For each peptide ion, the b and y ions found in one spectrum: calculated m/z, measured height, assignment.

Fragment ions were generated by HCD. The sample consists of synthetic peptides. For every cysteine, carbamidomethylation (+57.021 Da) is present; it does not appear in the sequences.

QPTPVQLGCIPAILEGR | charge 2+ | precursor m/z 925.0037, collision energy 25
175.119	6	y1
226.119	11	b2
232.140	15	y2
327.166	13	b3
361.183	17	y3
474.267	38	y4
523.287	11	b5
587.351	7	y5
651.346	2	b6
658.388	2	y6
663.864	5	y12++
755.441	100	y7
761.924	39	y14++
764.430	7	b7
812.448	22	y15++
821.452	4	b8
860.974	4	y16++
868.525	20	y8
1028.556	11	y9
1085.577	79	y10
1094.566	4	b10
1198.661	33	y11
1326.720	25	y12
1425.788	3	y13
1522.841	18	y14
1623.889	3	y15

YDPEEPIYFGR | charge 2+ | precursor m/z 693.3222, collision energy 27
175.119	1	y1
232.140	3	y2
279.098	8	b2
376.150	1	b3
376.708	2	y6++
379.209	4	y3
441.229	1	y7++
505.193	2	b4
542.272	6	y4
554.277	100	y9++
611.791	2	y10++
634.235	6	b5
655.356	2	y5
731.288	1	b6
752.409	58	y6
844.372	1	b7
881.452	20	y7
1007.436	1	b8
1010.494	9	y8
1107.547	18	y9
1154.504	1	b9
1222.574	1	y10

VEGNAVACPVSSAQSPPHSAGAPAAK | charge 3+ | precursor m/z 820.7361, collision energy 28
147.113	3	y1
218.150	4	y2
229.118	20	b2
286.140	6	b3
289.187	1	y3
386.240	27	y4
400.183	9	b4
405.217	1	y9++
453.743	1	y10++
457.277	2	y5
471.220	35	b5
502.270	19	y11++
514.298	8	y6
545.786	5	y12++
570.288	20	b6
585.336	5	y7
609.815	1	y13++
641.325	5	b7
645.333	3	y14++
672.367	6	y8
688.849	6	y15++
732.365	18	y16++
781.900	3	y17++
801.356	6	b8
809.426	4	y9
830.426	100	y18++
898.409	1	b9
906.479	8	y10
910.441	45	y19++
938.436	1	b19++
945.960	68	y20++
995.494	26	y21++
997.477	1	b10
1003.532	37	y11
1031.013	7	y22++
1084.509	1	b11
1088.034	1	y23++
1090.564	13	y12
1116.545	6	y24++
1181.066	1	y25++
1218.623	5	y13
1289.660	4	y14
1376.692	4	y15
1463.724	6	y16
1659.845	3	y18

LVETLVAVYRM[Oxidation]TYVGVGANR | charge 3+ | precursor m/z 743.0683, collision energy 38
175.119	91	y1
213.160	100	b2
342.202	26	b3
417.220	28	y4
443.250	43	b4
573.310	61	y6
672.379	47	y7
751.383	9	y13++
786.901	27	y14++
835.442	31	y8
836.435	39	y15++
936.490	35	y9
943.501	11	y17++
1008.023	30	y18++

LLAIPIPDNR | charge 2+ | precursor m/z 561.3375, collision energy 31
175.119	3	y1
227.175	52	b2
289.162	49	y2
298.213	82	b3
356.193	4	y6++
404.189	2	y3
411.297	4	b4
412.735	2	y7++
501.242	18	y4
508.349	1	b5
614.326	2	y5
711.378	100	y6
824.462	4	y7
895.500	14	y8

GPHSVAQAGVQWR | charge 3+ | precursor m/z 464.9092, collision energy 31
155.081	14	b2
175.119	27	y1
275.143	6	b6++
339.172	13	b7++
358.696	6	y6++
361.198	29	y2
403.201	4	b9++
458.243	5	y8++
478.241	11	b5
489.257	84	y3
549.278	24	b6
551.294	7	y10++
588.325	41	y4
645.347	100	y5
677.337	20	b7
716.384	64	y6
748.374	11	b8
805.395	15	b9

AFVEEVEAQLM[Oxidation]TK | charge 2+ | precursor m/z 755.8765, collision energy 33
147.113	30	y1
219.113	100	b2
248.160	10	y2
318.181	27	b3
395.196	16	y3
447.224	11	b4
508.280	22	y4
576.266	7	b5
636.339	21	y5
707.376	31	y6
836.418	43	y7
935.487	29	y8
1064.529	20	y9
1193.572	29	y10
1292.640	11	y11

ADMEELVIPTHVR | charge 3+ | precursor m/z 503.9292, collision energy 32
175.119	5	y1
187.071	10	b2
206.127	1	y3++
256.651	1	y4++
274.187	2	y2
305.177	24	y5++
318.112	3	b3
361.719	6	y6++
411.246	6	y3
411.253	6	y7++
447.154	2	b4
467.795	1	y8++
512.294	7	y4
532.317	1	y9++
576.197	3	b5
596.838	1	y10++
609.347	100	y5
662.358	1	y11++
689.281	4	b6
719.872	1	y12++
722.431	26	y6
788.349	1	b7
821.499	15	y7
934.583	5	y8
1063.626	2	y9
1192.668	1	y10

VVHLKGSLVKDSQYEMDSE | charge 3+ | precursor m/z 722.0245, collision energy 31
148.060	96	y1
199.144	7	b2
235.092	100	y2
336.203	69	b3
350.119	15	y3
417.763	2	b8++
449.287	34	b4
467.298	3	b9++
481.160	10	y4
531.345	2	b10++
577.382	10	b5
588.859	8	b11++
610.202	2	y5
632.375	7	b12++
634.404	6	b6
696.404	26	b13++
777.936	25	b14++
834.520	11	b8
842.457	50	b15++
907.977	20	b16++
933.588	34	b9
965.491	37	b17++
983.465	4	y17++
1061.683	3	b10
1176.710	4	b11
1263.742	2	b12

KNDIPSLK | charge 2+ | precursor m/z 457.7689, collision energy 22
147.113	85	y1
260.197	15	y2
358.172	13	b3
444.282	69	y4
471.256	23	b4
557.366	20	y5
655.341	22	b6
672.393	24	y6
768.425	64	b7
786.436	100	y7

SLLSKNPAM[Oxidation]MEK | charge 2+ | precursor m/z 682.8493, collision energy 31
147.113	23	y1
201.123	100	b2
276.155	12	y2
314.207	29	b3
401.239	19	b4
407.196	15	y3
482.733	14	y8++
526.249	26	y9++
529.334	7	b5
554.231	12	y4
582.791	43	y10++
625.268	3	y5
639.333	8	y11++
643.377	34	b6
722.321	74	y6
811.467	4	b8
836.364	60	y7
958.503	4	b9
964.459	25	y8
1051.491	63	y9
1164.575	23	y10
1218.586	3	b11

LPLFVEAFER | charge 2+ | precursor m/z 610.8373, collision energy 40
175.119	38	y1
211.144	100	b2
304.162	5	y2
324.228	13	b3
451.230	6	y3
471.297	4	b4
522.267	31	y4
554.295	5	y9++
651.310	43	y5
750.378	55	y6
897.446	89	y7
1010.531	47	y8
1107.583	12	y9

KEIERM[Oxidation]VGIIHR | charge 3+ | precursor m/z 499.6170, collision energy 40
156.593	1	y2++
175.119	100	y1
258.145	5	b2
269.677	1	y4++
298.187	1	y5++
312.178	16	y2
328.690	2	b5++
425.262	25	y3
500.271	17	b4
536.795	1	b9++
538.346	10	y4
563.811	7	y9++
593.337	3	b10++
595.367	40	y5
620.353	28	y10++
656.373	15	b5
684.874	35	y11++
694.436	14	y6
841.471	2	y7